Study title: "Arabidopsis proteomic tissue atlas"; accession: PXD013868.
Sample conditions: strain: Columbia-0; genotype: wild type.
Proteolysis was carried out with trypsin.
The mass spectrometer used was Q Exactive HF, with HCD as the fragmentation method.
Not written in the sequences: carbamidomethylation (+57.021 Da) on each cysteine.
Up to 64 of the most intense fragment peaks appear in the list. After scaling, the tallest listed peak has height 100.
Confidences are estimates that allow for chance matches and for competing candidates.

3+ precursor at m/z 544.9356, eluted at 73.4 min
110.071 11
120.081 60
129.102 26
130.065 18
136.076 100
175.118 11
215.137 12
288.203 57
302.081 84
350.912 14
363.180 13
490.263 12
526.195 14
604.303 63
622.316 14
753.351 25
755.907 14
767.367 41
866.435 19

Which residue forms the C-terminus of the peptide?
Arginine, i.e. R.

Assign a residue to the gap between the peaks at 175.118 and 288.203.
The two peaks differ by 113.085; this matches leucine or isoleucine (L/I), residue mass 113.084.

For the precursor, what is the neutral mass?
Neutral mass: 1631.785 Da; formula: (m/z − 1.00728) × 3.

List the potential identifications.
MLHNWALYNSDLR - 99%

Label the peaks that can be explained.
m/z 136.076: imm(Y)
m/z 604.303: y5
m/z 288.203: y2
m/z 767.367: y6
m/z 753.351: b6
m/z 866.435: b7
m/z 490.263: y4
m/z 175.118: y1
m/z 110.071: imm(H)

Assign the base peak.
The peak at m/z 136.076 is imm(Y): the immonium ion of tyrosine.